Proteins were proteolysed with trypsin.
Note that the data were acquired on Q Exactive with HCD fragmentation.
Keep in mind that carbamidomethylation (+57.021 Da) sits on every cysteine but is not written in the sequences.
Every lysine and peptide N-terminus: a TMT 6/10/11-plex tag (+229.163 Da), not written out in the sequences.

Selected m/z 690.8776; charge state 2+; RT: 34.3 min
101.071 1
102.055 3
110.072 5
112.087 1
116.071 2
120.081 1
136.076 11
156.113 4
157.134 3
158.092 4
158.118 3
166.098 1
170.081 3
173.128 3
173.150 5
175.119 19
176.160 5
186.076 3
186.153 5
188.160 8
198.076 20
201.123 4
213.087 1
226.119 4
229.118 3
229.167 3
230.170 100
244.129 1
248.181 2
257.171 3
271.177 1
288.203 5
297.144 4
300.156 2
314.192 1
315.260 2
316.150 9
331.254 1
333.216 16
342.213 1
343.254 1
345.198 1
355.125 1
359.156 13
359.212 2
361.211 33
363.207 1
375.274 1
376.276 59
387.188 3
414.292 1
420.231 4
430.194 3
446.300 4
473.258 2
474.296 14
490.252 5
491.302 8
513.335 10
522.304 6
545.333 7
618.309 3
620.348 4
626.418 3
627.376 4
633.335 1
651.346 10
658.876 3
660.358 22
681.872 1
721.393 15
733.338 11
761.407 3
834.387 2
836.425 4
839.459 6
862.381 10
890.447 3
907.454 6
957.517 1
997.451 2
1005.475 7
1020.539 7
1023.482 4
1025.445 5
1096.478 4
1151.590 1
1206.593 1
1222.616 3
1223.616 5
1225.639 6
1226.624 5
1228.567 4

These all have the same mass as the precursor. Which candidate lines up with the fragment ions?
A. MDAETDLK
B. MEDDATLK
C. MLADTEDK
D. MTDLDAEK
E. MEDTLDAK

MLADTEDK, listed as C. Count of matched b and y ions: 4 for A, 5 for B, 14 for C, 4 for D and 5 for E.

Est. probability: 99%
Assignments: 102.055 (Imm-E), 230.170 (whole tag), 300.156 (int LAD), 333.216 (a1), 361.211 (b1), 376.276 (y1), 446.300 (a2), 474.296 (b2), 491.302 (y2), 545.333 (b3), 620.348 (y3), 660.358 (b4), 681.872 (p-H2O²⁺), 721.393 (y4), 761.407 (b5), 836.425 (y5), 890.447 (b6), 907.454 (y6), 1005.475 (b7), 1020.539 (y7)